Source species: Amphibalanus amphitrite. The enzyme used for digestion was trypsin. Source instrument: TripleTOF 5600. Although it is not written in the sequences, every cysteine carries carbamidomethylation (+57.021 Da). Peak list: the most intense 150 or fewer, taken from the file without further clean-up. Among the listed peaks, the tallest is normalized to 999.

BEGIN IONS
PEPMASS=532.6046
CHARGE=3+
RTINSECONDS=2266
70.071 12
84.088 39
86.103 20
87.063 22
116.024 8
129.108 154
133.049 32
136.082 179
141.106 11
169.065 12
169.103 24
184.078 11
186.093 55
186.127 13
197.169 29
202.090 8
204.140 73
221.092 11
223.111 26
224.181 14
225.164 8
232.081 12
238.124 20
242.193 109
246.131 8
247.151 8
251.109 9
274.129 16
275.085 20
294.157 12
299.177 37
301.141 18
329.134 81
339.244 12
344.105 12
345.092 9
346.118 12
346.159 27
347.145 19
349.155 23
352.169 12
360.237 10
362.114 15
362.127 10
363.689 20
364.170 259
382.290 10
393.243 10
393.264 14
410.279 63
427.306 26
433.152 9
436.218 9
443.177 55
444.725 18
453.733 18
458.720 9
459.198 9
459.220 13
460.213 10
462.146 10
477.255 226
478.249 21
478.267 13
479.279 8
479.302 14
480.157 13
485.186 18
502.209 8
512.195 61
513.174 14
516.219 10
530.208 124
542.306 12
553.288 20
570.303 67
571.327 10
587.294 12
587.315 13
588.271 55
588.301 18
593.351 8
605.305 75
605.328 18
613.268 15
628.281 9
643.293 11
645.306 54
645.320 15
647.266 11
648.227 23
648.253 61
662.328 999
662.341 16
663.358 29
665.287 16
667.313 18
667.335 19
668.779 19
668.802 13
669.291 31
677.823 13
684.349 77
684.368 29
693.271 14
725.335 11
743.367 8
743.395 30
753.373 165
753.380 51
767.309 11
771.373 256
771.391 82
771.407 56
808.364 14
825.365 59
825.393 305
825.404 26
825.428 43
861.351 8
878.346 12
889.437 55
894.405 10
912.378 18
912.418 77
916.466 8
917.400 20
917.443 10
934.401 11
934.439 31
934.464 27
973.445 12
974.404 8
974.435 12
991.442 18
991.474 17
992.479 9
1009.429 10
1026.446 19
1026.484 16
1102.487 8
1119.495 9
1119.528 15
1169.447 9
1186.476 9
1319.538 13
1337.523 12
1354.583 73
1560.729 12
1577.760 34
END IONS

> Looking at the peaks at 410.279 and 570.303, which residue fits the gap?
A residue mass of 160.031, that of cysteine (C) with carbamidomethylation, matches the observed gap of 160.024.

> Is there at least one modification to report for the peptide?
No, there is none to report.

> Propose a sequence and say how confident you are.
KLPACNSYGQLCGK (prob. 99%)

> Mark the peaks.
186.127 = y2-H2O | 204.140 = y2 | 221.092 = internal YG | 224.181 = b2-H2O | 225.164 = b2-NH3 | 242.193 = b2 | 275.085 = internal CN | 299.177 = internal GQL | 329.134 = internal PAC | 339.244 = b3 | 344.105 = internal CNS-H2O | 346.118 = internal ACN | 346.159 = y3-H2O | 347.145 = y3-NH3 | 349.155 = internal YGQ | 362.114 = internal CNS | 364.170 = y3 | 393.264 = b4-NH3 | 410.279 = b4 | 433.152 = internal ACNS | 443.177 = internal PACN | 458.720 = b8-H2O++ | 459.198 = internal GQLC | 459.220 = b8-NH3++ | 460.213 = y4-NH3 | 477.255 = y4 | 478.267 = y4 isotope | 530.208 = internal PACNS | 542.306 = a5 | 553.288 = b5-NH3 | 570.303 = b5 | 588.271 = y5-NH3 | 605.305 = y5 | 645.306 = y6-NH3 | 662.328 = y6 | 667.313 = b6-NH3 | 668.802 = y12-H2O++ | 669.291 = y12-NH3++ | 677.823 = y12++ | 684.349 = b6 | 693.271 = internal PACNSY | 725.335 = b13++ | 743.395 = a7 | 753.373 = b7-H2O | 771.373 = b7 | 808.364 = y7-NH3 | 825.393 = y7 | 894.405 = y8-H2O | 912.418 = y8 | 916.466 = b8-H2O | 917.400 = b8-NH3 | 934.439 = b8 | 973.445 = b9-H2O | 974.435 = b9-NH3 | 991.474 = b9 | 992.479 = b9 isotope | 1009.429 = y9-NH3 | 1026.484 = y9 | 1102.487 = b10-NH3 | 1119.528 = b10 | 1169.447 = y10-NH3 | 1186.476 = y10 | 1337.523 = y12-NH3 | 1354.583 = y12